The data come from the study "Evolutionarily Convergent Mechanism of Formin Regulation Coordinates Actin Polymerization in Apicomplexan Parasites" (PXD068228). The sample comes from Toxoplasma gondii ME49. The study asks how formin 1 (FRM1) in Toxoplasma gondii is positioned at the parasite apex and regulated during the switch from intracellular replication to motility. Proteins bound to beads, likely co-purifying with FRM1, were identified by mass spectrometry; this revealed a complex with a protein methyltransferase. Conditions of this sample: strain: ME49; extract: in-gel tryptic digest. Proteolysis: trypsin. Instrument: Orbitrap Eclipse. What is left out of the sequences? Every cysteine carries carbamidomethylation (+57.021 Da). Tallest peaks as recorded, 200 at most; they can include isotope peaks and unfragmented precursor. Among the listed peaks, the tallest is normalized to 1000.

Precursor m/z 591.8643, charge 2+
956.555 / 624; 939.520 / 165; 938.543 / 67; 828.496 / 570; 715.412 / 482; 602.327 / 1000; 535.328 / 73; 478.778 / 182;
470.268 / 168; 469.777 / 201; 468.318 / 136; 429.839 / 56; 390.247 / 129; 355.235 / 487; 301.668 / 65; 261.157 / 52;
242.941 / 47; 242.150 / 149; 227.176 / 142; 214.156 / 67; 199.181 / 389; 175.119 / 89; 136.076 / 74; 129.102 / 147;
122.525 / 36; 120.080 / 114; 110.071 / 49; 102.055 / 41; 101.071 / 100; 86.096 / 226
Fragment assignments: 175.119 = y1; 390.247 = y3; 602.327 = y5; 301.668 = y5++; 715.412 = y6; 828.496 = y7; 956.555 = y8; 478.778 = y8++; 535.328 = y9++; 227.176 = b2; 355.235 = b3; 468.318 = b4; 938.543 = y8-H2O; 939.520 = y8-NH3; 469.777 = y8-H2O++; 470.268 = y8-NH3++; 199.181 = a2; 214.156 = internal IQ-CO; 242.150 = internal IQ; 86.096 = imm(L/I); 101.071 = imm(Q)
Sequence: IIQLLPDSKR
How sure: 0.99
Calculated mass: 1181.7132 Da
Bonds covered: 7 of 9
From protein: Formin FRM1 (FRM1, S8F5G6)
Species: Toxoplasma gondii